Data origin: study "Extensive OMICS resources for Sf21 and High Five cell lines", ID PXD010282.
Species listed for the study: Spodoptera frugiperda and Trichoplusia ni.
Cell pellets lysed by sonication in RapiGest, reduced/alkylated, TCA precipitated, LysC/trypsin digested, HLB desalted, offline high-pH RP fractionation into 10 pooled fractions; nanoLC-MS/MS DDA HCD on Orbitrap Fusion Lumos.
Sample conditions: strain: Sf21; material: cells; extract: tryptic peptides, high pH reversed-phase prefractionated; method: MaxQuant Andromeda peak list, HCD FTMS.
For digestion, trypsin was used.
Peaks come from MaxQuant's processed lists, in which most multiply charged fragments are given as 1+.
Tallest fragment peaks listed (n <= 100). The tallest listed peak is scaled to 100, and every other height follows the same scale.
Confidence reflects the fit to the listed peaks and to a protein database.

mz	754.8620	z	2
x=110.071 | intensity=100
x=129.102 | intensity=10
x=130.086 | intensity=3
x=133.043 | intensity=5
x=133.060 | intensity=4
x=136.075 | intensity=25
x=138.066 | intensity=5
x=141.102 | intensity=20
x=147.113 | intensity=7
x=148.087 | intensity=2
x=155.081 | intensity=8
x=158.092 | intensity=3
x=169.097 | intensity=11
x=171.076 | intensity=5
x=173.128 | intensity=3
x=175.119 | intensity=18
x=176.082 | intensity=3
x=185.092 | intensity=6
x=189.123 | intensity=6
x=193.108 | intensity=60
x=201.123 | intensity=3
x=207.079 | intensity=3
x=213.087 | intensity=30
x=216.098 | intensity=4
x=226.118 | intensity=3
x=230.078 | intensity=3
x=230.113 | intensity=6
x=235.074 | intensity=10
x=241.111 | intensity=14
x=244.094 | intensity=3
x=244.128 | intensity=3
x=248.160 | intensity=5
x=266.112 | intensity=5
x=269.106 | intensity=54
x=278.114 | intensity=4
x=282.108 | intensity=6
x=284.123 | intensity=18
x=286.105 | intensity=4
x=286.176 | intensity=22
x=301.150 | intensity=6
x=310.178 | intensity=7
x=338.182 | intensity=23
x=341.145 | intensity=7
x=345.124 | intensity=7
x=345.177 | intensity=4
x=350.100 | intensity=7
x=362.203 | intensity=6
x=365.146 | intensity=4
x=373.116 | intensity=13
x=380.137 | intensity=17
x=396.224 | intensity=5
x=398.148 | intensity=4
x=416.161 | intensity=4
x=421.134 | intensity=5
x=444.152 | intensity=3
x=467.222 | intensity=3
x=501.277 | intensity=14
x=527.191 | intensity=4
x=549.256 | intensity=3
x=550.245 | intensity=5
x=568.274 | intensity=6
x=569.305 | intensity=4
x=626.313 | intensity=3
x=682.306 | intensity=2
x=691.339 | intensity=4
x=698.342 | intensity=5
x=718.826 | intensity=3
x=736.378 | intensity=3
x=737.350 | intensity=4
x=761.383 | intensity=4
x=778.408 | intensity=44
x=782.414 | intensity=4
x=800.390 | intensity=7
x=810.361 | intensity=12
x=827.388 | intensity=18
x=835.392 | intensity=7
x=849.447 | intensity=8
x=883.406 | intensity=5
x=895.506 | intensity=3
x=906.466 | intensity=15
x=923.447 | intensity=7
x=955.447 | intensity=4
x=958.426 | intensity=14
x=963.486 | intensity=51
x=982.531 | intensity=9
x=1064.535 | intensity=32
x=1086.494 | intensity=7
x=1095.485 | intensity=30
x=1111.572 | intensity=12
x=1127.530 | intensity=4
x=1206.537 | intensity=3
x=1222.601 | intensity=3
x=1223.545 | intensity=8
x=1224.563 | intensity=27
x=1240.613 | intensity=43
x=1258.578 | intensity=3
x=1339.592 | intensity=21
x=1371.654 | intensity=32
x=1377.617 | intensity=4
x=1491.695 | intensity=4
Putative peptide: HMEESLRPDQPGI
Chance of being right: 0.99
Other candidates: -
PTMs: none
Error: +0.3 ppm
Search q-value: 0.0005
Protein: Uncharacterized protein LOC118279169 (LOC118279169, A0A9R0DWI0)
Protein's organism: Spodoptera frugiperda
Order taken from the database: P8-D9
Marked peaks:
m/z 110.071: immonium H
m/z 189.123: y2
m/z 241.111: a2
m/z 269.106: b2
m/z 286.176: y3
m/z 341.145: int PDQ
m/z 380.137: b3-18
m/z 396.224: y4-18
m/z 398.148: b3
m/z 527.191: b4
m/z 626.313: y6
m/z 782.414: y7
m/z 883.406: b7
m/z 895.506: y8
m/z 982.531: y9
m/z 1095.485: b9
m/z 1111.572: y10
m/z 1222.601: y11-18
m/z 1223.545: b10
m/z 1240.613: y11
m/z 1371.654: y12
m/z 1377.617: b12